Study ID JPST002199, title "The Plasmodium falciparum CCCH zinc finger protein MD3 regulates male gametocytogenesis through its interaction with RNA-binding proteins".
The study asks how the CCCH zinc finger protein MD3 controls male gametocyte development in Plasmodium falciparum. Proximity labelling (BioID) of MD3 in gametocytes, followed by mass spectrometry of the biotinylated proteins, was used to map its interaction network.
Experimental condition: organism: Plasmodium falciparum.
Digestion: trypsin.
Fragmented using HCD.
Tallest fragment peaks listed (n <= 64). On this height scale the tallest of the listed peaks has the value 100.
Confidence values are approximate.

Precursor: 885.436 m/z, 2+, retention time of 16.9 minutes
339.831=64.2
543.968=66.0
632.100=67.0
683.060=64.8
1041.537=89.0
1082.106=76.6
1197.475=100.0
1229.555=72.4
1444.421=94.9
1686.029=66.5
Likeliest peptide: ELTQEQNVVDSHDKK
Confidence: uncertain
Observed mass: 1768.857 Da
Peak assignments:
339.831=64.2 n/a
543.968=66.0 n/a
632.100=67.0 n/a
683.060=64.8 n/a
1041.537=89.0 b9
1082.106=76.6 n/a
1197.475=100.0 n/a
1229.555=72.4 n/a
1444.421=94.9 n/a
1686.029=66.5 n/a